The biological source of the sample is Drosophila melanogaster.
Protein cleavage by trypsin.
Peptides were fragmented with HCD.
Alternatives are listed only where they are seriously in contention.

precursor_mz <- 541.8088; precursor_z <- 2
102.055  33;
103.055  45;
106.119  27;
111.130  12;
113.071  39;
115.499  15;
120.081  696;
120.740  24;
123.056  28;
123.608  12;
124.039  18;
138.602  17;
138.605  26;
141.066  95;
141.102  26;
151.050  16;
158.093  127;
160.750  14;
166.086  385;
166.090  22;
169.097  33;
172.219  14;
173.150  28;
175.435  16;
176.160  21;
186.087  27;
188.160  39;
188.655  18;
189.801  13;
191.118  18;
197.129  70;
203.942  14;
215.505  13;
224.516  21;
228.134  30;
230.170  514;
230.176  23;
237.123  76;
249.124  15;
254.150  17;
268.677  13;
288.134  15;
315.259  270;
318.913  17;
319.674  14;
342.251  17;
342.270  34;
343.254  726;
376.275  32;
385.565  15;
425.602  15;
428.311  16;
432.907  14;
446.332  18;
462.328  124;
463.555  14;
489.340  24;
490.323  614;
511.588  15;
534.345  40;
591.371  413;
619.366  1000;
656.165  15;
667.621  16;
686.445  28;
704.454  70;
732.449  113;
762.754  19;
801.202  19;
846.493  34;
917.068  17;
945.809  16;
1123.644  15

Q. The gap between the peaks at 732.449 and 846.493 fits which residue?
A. A residue mass of 114.043, that of asparagine (N), matches the observed gap of 114.044.

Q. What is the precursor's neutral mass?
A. (m/z − 1.00728) × 2 = 1081.603 Da.

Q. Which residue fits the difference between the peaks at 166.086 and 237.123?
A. The two peaks differ by 71.037; this matches alanine (A), residue mass 71.037.

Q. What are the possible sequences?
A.
#1 (tmt)-LFEINAF [0.95]

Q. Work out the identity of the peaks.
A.
mz,ion
166.086,y(1) +F
237.123,y(2) +A
343.254,b(1) +(tmt)-L
490.323,b(2) +F
619.366,b(3) +E
732.449,b(4) +I
846.493,b(5) +N
315.259,a(1)
462.328,a(2)
591.371,a(3)
704.454,a(4)
158.093,int. NA-CO
186.087,int. NA
228.134,int. IN
102.055,immonium E
120.081,immonium F
230.170,intact tag

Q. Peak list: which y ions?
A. y1 and y2.

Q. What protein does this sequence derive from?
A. Uridine 5'-monophosphate synthase (r-l, Q01637), residues 16 to 22.